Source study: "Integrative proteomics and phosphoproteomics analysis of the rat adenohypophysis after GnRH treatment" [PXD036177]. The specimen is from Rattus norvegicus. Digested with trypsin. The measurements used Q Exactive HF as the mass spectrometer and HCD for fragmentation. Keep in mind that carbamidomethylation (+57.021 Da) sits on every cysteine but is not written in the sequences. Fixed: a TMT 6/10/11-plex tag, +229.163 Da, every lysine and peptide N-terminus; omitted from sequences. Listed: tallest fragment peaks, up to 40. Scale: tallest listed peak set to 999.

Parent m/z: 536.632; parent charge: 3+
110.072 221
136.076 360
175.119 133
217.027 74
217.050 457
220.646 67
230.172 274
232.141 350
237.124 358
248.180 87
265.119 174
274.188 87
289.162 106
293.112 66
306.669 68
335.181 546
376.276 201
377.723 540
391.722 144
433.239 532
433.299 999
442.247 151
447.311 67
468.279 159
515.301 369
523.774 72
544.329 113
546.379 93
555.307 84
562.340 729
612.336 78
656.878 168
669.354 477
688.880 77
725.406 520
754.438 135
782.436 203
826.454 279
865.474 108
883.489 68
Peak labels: 110.072 (imm H), 136.076 (imm Y), 230.172 (tag ion), 237.124 (int(TY-CO)), 265.119 (int(TY)), 293.112 (int(YE)), 306.669 (b4++), 335.181 (b5++), 376.276 (y1), 391.722 (b6++), 433.239 (b7-H2O++), 433.299 (y2), 442.247 (b7++), 468.279 (b2), 523.774 (b8++), 544.329 (y3-H2O), 555.307 (b3), 562.340 (y3), 612.336 (b4), 669.354 (b5), 725.406 (y4), 754.438 (a6), 782.436 (b6), 826.454 (y5), 865.474 (b7-H2O), 883.489 (b7)
Peptide matches:
#1 THSGGITYEGK | 0.99
Chemical formula: C65[13C]8H116N16[15N]2O22; Monoisotopic mass: 1606.8721 Da; Bonds covered: 9 of 10; Protein: Paternally-expressed gene 3 protein (Peg3, A0A8I5Y6D0); Taxon: Rattus norvegicus; Neutral mass: 1606.874 Da; Order not shown by the fragments: T1-H2